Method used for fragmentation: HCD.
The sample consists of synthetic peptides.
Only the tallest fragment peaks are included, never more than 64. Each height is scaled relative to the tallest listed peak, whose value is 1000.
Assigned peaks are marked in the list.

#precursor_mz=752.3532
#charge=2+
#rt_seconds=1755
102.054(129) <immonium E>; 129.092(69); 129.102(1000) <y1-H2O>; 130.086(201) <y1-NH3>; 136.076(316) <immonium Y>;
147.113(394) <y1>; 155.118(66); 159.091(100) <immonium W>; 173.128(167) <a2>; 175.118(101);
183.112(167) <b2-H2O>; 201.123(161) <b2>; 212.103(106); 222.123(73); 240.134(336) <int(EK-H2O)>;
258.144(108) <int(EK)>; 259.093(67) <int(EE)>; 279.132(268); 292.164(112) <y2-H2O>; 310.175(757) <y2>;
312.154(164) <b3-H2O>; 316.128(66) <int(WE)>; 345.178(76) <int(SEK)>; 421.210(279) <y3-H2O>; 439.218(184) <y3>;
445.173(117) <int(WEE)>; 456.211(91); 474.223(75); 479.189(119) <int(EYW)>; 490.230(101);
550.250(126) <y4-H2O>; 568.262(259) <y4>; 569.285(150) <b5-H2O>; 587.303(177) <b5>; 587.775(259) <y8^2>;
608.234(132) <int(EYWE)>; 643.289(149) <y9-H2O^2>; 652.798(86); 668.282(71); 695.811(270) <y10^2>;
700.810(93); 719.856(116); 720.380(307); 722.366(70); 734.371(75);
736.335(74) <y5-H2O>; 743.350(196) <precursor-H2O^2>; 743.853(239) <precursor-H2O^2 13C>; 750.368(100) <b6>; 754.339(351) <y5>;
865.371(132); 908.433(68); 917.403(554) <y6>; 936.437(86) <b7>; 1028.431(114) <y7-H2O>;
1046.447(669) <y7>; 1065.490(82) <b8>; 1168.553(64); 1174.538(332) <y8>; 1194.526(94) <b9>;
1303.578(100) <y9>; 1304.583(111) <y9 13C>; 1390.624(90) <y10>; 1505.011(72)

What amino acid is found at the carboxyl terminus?
Lysine [K].

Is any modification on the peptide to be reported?
No modification to report.

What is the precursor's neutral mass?
Take the m/z, subtract 1.00728, multiply what remains by 2, and you get 1502.692 Da.

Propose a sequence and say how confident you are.
#1 LSEKEYWEEYK: 0.99